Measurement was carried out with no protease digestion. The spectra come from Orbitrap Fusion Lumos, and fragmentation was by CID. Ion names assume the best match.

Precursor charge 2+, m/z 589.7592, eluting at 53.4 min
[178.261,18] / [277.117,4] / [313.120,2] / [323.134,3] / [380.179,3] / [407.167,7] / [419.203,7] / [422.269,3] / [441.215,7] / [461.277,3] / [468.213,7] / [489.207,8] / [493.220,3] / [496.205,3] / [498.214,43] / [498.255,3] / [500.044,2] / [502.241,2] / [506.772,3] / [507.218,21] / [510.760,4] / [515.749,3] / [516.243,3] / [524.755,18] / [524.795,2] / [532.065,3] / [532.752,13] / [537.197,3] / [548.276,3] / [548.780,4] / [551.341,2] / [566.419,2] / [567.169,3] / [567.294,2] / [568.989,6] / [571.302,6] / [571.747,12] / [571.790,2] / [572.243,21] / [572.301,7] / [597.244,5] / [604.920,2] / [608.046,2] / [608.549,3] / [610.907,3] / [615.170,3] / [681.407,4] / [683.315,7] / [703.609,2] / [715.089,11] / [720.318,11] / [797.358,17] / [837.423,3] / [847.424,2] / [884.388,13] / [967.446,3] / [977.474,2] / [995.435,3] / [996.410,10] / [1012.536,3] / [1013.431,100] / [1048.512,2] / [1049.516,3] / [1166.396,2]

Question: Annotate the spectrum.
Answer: 277.12 y2-H2O, 419.20 b3, 496.21 y4, 498.21 b8-H2O²⁺, 507.22 b8²⁺, 597.24 y5, 683.32 b5, 797.36 b6, 884.39 b7, 996.41 b8-NH3, 1013.43 b8

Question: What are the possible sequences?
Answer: RFDYTNSEF
Match confidence: 0.99

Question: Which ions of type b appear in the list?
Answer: b3, b5, b6, b7 and b8.

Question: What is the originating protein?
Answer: Cytochrome P450 2U1 (CYP2U1, Q7Z449), residues 240 to 248.

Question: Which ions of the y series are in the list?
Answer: y4 and y5.

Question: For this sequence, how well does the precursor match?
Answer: Using the theoretical m/z of 589.7593, one obtains an error of -0.1 ppm.